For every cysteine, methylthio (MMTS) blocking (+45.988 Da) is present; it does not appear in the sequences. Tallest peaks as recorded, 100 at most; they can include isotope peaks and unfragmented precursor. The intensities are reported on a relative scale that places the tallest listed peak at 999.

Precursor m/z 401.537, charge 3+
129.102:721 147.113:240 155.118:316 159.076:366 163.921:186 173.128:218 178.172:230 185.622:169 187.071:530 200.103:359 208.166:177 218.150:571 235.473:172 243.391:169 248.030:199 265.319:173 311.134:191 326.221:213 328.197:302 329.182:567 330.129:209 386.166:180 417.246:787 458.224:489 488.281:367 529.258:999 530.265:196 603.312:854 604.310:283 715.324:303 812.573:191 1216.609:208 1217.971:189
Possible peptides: {"KAEEAADAAQAK": 0.99}
Modifications: none | Monoisotopic mass: 1201.5939 Da | Explained intensity: 73% | Protein match: Uncharacterized protein (Mp_5g09040, A0AAF6BGG7) | Residues: 96-107 | Taxon: Marchantia polymorpha | Neutral mass: 1201.589 Da
Fragment assignments:
147.113: y1
218.150: y2
417.246: y4
488.281: y5
603.312: y6
329.182: b3
458.224: b4
529.258: b5
715.324: b7
129.102: y1-H2O
328.197: y3-H2O
159.076: AD-CO internal
187.071: AD internal
200.103: AQ internal
330.129: AEE internal
386.166: DAAQ internal
530.265: b5 iso1
604.310: y6 iso1

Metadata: The sample was obtained from Marchantia polymorpha. The proteins were cleaved with trypsin. The spectra come from Orbitrap Exploris 480, and fragmentation was by HCD.